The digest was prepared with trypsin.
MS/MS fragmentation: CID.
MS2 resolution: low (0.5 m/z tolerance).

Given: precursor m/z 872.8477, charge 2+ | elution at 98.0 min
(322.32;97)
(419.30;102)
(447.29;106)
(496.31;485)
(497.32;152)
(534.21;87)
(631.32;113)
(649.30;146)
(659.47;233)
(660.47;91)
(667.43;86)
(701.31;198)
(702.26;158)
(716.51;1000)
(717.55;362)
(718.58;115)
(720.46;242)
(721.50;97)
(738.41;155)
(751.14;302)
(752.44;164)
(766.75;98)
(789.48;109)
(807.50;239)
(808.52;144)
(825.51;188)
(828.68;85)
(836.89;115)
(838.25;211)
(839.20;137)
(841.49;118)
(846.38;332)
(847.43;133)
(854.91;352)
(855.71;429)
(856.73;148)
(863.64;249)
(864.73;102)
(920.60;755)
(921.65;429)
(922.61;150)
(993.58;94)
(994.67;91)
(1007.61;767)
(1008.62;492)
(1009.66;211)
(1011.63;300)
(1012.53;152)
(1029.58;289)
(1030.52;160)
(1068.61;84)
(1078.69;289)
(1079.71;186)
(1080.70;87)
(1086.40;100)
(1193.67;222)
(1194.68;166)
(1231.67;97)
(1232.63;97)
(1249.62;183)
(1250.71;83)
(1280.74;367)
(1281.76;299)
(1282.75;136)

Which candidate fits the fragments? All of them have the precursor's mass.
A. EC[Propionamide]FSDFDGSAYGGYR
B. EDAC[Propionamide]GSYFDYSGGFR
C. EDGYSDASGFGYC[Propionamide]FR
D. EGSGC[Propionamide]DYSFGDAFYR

C.

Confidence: 90%
Fragment matches: 322.32 (y2), 496.31 (y3), 659.47 (y4), 716.51 (y5), 863.64 (y6), 920.60 (y7), 1007.61 (y8), 1078.69 (y9), 1193.67 (y10), 1280.74 (y11), 751.14 (y13^2+), 667.43 (b6), 738.41 (b7), 825.51 (b8), 1029.58 (b10), 1249.62 (b12), 447.29 (b4-H2O), 649.30 (b6-H2O), 720.46 (b7-H2O), 807.50 (b8-H2O), 1011.63 (b10-H2O), 1068.61 (b11-H2O), 1231.67 (b12-H2O), 497.32 (y3 isotope), 660.47 (y4 isotope), 717.55 (y5 isotope), 721.50 (b7-H2O isotope), 808.52 (b8-H2O isotope), 864.73 (y6 isotope), 921.65 (y7 isotope), 1008.62 (y8 isotope), 1012.53 (b10-H2O isotope), 1030.52 (b10 isotope), 1079.71 (y9 isotope), 1194.68 (y10 isotope), 1250.71 (b12 isotope), 1281.76 (y11 isotope)